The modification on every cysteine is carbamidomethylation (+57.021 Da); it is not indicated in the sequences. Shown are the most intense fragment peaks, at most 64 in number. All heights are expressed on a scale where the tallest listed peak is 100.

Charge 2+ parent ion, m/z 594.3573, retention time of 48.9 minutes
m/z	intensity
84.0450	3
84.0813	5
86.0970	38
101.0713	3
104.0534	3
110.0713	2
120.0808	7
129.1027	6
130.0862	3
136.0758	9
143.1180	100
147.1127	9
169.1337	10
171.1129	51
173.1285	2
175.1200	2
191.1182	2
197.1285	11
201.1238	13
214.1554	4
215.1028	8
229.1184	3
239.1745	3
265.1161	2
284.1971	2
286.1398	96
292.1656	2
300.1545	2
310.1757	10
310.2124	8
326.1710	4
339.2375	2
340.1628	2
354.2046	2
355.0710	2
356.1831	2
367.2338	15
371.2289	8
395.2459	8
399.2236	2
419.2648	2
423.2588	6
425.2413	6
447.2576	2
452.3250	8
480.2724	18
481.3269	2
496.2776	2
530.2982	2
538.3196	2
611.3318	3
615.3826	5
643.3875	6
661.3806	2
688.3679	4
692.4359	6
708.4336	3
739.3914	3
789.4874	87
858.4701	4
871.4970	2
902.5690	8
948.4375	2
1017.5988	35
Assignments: 147.1127 [y1 +K]; 310.1757 [y2 +Y]; 423.2588 [y3 +L]; 692.4359 [y6 +VIG]; 789.4874 [y7 +P]; 395.2459 [y7(2+)]; 902.5690 [y8 +L]; 1017.5988 [y9 +D]; 171.1129 [b2 +AV]; 286.1398 [b3 +D]; 399.2236 [b4 +L]; 496.2776 [b5 +P]; 708.4336 [b7 +VI]; 129.1027 [y1-H2O]; 130.0862 [y1-NH3]; 292.1656 [y2-H2O]; 143.1180 [a2]; 371.2289 [a4]; 169.1337 [int(PV-CO)]; 197.1285 [int(PV)]; 201.1238 [int(DL-CO)]; 215.1028 [int(VD)]; 229.1184 [int(DL)]; 284.1971 [int(IGL)]; 310.2124 [int(LPV)]; 326.1710 [int(DLP)]; 367.2338 [int(PVIG)]; 425.2413 [int(VDLP)]; 447.2576 [int(IGLY)]; 84.0813 [imm(K-NH3)]; 86.0970 [imm(L/I)]; 136.0758 [imm(Y)]
Suggested sequence: AVDLPVIGLYK, probability 99%
Molecular formula: C57H94N12O15
Theoretical neutral mass: 1186.6962 Da
Explained intensity: 84%
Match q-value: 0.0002
From protein: N-acylglucosamine-6-phosphate 2-epimerase (ANACAC_01612, B0MDG9)
Measured neutral mass: 1186.700 Da

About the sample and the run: Species in the dataset: Anaerostipes caccae and Pseudoramibacter alactolyticus. Conditions of this sample: material: cells; time: mid-exponential phase. Proteolysis: trypsin. Instrument: Q Exactive; fragmentation: HCD.